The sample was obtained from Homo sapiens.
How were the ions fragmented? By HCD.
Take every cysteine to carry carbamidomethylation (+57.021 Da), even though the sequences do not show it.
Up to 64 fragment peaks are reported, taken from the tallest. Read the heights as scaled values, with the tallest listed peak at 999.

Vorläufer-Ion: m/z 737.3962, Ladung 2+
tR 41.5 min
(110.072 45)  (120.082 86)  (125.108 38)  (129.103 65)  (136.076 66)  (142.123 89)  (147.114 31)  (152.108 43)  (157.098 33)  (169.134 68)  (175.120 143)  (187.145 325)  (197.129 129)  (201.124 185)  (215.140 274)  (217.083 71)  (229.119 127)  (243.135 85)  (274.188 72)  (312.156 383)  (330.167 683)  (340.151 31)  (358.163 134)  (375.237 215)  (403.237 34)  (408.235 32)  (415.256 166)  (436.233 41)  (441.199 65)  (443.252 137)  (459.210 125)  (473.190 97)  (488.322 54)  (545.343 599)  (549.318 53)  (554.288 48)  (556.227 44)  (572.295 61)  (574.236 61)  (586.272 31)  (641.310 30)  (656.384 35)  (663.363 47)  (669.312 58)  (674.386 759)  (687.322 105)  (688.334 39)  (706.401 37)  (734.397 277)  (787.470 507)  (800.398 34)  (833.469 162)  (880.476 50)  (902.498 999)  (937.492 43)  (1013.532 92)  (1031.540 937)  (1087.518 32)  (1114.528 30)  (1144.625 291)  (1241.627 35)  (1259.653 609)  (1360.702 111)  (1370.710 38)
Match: LTDLEDIEGLTVR
How sure: very high, 99%
Mods: none; Formula: C63H108N16O24; Calculated mass: 1472.7722 Da; Cleavages seen: 12 of 12; Source protein: E3 ubiquitin-protein ligase rififylin (RFFL, Q8WZ73); Location: 244-256; Species: Homo sapiens; Precursor neutral mass: 1472.778 Da
Assignments:
(110.072 45) [?]  (120.082 86) [?]  (125.108 38) [?]  (129.103 65) [?]  (136.076 66) [?]  (142.123 89) [?]  (147.114 31) [?]  (152.108 43) [?]  (157.098 33) [?]  (169.134 68) [?]  (175.120 143) [y1]  (187.145 325) [a2]  (197.129 129) [b2-H2O]  (201.124 185) [int. TV]  (215.140 274) [b2]  (217.083 71) [int. TD]  (229.119 127) [int. DL]  (243.135 85) [int. LE]  (274.188 72) [y2]  (312.156 383) [b3-H2O]  (330.167 683) [b3]  (340.151 31) [int. DLE-H2O]  (358.163 134) [int. DLE]  (375.237 215) [y3]  (403.237 34) [?]  (408.235 32) [?]  (415.256 166) [a4]  (436.233 41) [?]  (441.199 65) [?]  (443.252 137) [b4]  (459.210 125) [int. TDLE]  (473.190 97) [int. DLED]  (488.322 54) [y4]  (545.343 599) [y5]  (549.318 53) [?]  (554.288 48) [b5-H2O]  (556.227 44) [?]  (572.295 61) [b5]  (574.236 61) [?]  (586.272 31) [?]  (641.310 30) [?]  (656.384 35) [?]  (663.363 47) [?]  (669.312 58) [b6-H2O]  (674.386 759) [y6]  (687.322 105) [b6]  (688.334 39) [?]  (706.401 37) [?]  (734.397 277) [?]  (787.470 507) [y7]  (800.398 34) [?]  (833.469 162) [?]  (880.476 50) [?]  (902.498 999) [y8]  (937.492 43) [?]  (1013.532 92) [y9-H2O]  (1031.540 937) [y9]  (1087.518 32) [?]  (1114.528 30) [?]  (1144.625 291) [y10]  (1241.627 35) [?]  (1259.653 609) [y11]  (1360.702 111) [y12]  (1370.710 38) [?]